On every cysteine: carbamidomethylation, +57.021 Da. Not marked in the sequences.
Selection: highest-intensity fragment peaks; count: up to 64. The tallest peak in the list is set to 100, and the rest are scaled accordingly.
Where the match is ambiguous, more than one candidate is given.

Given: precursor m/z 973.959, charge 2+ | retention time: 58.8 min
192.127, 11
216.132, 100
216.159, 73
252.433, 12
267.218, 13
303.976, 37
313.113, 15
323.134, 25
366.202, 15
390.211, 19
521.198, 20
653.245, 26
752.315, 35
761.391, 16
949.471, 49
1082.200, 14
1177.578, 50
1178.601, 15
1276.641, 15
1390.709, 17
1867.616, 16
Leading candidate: EPNSENVDISTGGGVTGWK, probability 90%
Monoisotopic mass: 1945.9017 Da
Explained intensity: 40%
Cleavages seen: 5 of 18
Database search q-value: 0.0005
From protein: small monomeric GTPase (rab10, Q6DGV5)
Protein positions: 178-196
Organism: Danio rerio
Precursor neutral mass: 1945.903 Da
Order not shown by the fragments: E1-N6, D8-I9, S10-T11, G12-T16, G17-K19
Matched peaks: 1177.58 [y12], 949.47 [y10], 752.32 [b7-H2O], 653.25 [b6-H2O], 323.13 [b3-H2O], 390.21 [y3], 761.39 [y8], 1276.64 [y13]

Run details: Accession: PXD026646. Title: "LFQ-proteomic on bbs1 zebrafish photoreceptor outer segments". This sample is of Danio rerio origin. Cleaved with trypsin. The instrument was Q Exactive HF, and the fragmentation method was HCD.